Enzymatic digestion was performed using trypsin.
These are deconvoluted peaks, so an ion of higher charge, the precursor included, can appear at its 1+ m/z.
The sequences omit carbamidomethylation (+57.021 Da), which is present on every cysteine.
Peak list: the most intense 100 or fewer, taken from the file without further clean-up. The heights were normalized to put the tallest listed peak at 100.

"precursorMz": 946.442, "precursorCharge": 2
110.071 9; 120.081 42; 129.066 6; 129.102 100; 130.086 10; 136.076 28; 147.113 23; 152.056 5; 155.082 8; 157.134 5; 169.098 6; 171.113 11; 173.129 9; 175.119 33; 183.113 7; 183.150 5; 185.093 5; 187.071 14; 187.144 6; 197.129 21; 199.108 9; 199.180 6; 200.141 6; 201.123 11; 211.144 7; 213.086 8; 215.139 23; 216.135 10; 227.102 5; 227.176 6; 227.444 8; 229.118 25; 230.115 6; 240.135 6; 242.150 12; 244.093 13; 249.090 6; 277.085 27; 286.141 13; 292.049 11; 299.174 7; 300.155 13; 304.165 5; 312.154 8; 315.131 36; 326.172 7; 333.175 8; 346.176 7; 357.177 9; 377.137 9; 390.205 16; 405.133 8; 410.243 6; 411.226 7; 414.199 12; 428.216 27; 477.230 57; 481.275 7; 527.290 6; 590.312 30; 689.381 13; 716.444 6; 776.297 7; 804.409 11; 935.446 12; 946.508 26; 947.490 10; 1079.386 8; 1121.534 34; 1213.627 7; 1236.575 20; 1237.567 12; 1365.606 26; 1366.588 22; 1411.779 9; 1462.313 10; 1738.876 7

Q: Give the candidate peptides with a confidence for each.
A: GALDAVEDWMDVLSGGEK (secure)

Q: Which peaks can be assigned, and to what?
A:
129.066	b2
129.102	y1-H2O
130.086	y1-NH3
147.113	y1
242.150	b3
244.093	internal GGE
286.141	internal DAV
300.155	internal ALD
333.175	y3
357.177	b4
390.205	y4
428.216	b5
477.230	y5
527.290	b6
590.312	y6
689.381	y7
804.409	y8
935.446	y9
1121.534	y10
1236.575	y11
1365.606	y12

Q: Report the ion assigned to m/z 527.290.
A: For m/z 527.290, the assignment is b6: the first 6 residues (GALDAV), charge 1+.

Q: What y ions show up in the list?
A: y1, y3, y4, y5, y6, y7, y8, y9, y10, y11 and y12.

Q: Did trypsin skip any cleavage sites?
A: None were missed.

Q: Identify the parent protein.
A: ATP-binding cassette sub-family D member 3 (LOC118282235, A0A9R0E112, Spodoptera frugiperda), residues 539 to 556; number of other genes with the same peptide: 2.